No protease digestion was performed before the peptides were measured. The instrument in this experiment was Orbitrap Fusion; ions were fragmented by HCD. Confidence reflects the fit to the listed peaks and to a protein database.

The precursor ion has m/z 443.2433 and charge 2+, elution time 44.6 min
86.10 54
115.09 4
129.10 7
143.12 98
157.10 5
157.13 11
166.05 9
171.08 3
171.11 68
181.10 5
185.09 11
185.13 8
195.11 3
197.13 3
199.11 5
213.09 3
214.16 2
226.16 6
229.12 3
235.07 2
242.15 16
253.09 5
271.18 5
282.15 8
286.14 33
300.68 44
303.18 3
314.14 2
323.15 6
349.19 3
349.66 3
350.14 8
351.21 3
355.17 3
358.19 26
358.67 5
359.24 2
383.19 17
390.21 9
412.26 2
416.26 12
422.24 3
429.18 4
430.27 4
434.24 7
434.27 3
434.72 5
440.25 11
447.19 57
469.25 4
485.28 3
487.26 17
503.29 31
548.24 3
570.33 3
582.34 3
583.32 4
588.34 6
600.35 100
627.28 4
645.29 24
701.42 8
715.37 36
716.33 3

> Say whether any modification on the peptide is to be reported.
No.

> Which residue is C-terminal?
That is leucine or isoleucine (L/I).

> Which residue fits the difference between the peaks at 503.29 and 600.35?
Delta = 97.06; match: proline (P) (residue mass 97.05).

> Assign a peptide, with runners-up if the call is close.
- GLDPSGARL: 99%

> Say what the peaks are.
600.35: y6 | 143.12: a2 | 171.11: b2 | 86.10: immonium L/I | 300.68: y6++ | 715.37: y7 | 286.14: b3 | 503.29: y5 | 358.19: y7++ | 383.19: b4 | 416.26: y4 | 185.09: int(PS) | 434.24: parent-H2O++ | 271.18: y2-NH3 | 157.10: int(PS-CO) | 583.32: y6-NH3 | 469.25: int(PSGAR) | 229.12: int(LD) | 213.09: int(DP) | 349.19: y7-H2O++ | 582.34: y6-H2O | 485.28: y5-H2O | 359.24: y3
Probable co-eluting peptide: GLAPTPPSM[Oxidation] (2+), giving 166.05: y1 | 242.15: b3 | 253.09: y2 | 350.14: y3 | 440.25: b5 | 447.19: y4 | 548.24: y5 | 645.29: y6 | 716.33: y7